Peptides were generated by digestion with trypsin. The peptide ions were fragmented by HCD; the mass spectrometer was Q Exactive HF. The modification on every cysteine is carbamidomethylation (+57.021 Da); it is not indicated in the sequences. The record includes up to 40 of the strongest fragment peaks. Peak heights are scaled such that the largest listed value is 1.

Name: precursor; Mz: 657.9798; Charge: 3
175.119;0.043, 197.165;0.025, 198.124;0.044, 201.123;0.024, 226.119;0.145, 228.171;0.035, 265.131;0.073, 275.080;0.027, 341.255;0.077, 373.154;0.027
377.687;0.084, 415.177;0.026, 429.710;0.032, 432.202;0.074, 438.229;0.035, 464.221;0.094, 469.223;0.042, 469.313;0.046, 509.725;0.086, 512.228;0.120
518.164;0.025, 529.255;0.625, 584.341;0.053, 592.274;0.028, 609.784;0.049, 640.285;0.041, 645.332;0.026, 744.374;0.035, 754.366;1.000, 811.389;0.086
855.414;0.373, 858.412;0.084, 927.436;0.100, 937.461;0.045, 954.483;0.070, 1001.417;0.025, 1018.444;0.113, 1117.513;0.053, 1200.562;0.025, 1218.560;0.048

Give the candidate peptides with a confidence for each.
- KVIQDCNCVTPQPPCR (near certain)

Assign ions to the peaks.
175.119 is y1; 198.124 is PQ-CO internal; 201.123 is VT internal; 226.119 is PQ internal; 228.171 is b2; 265.131 is y4²⁺; 275.080 is CN internal; 341.255 is b3; 377.687 is y6²⁺; 415.177 is y3-NH3; 429.710 is b7²⁺; 432.202 is y3; 469.313 is b4; 509.725 is b8²⁺; 512.228 is y4-NH3; 518.164 is QDCN internal; 529.255 is y4; 584.341 is b5; 609.784 is b10²⁺; 640.285 is y5-NH3; 744.374 is b6; 754.366 is y6; 855.414 is y7; 858.412 is b7; 937.461 is y8-NH3; 954.483 is y8; 1001.417 is b8-NH3; 1018.444 is b8; 1117.513 is b9; 1218.560 is b10